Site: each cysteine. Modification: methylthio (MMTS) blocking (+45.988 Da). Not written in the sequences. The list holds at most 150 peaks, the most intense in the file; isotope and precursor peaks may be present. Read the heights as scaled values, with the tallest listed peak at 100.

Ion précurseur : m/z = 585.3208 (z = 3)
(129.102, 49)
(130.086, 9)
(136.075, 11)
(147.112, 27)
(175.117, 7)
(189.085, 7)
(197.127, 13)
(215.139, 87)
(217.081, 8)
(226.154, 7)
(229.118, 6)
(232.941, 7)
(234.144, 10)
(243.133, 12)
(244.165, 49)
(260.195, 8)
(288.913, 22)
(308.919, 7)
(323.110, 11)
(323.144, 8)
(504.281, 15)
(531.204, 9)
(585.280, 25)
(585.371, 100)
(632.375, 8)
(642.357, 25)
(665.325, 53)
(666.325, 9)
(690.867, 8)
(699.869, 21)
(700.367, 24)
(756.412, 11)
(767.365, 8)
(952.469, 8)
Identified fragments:
215.139,a2
244.165,y2
129.102,y1-H2O
147.112,y1
642.357,y11++
700.367,y12++ M+1
699.869,y12++
504.281,y4
243.133,b2
756.412,y13++
136.075,Imm-Y
130.086,y1-NH3
632.375,y5
690.867,y12-H2O++
226.154,y2-H2O
229.118,internal ID
First choice: ELIDGSKEHLKPYPK
Reliability: 99%
Modified residues: none
Molecular formula: C80H128N20O24
Monoisotopic mass: 1752.9410 Da
Backbone bonds with an ion: 7 of 14
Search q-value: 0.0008
Source protein: Protein HOL1 (HOL1, P53389)
Residues: 320-334
Measured neutral mass: 1752.941 Da
Stretches of unproven order: E1-L2, G5-L10, P12-Y13

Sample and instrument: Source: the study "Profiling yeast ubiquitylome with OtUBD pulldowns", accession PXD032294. In terms of species, the sample is from Saccharomyces cerevisiae. Conditions of this sample: material: whole cell lysate, affinity pulldown eluate; medium: YPD; time: mid-exponential phase. Digestion was done with trypsin. For these measurements the instrument was Q Exactive.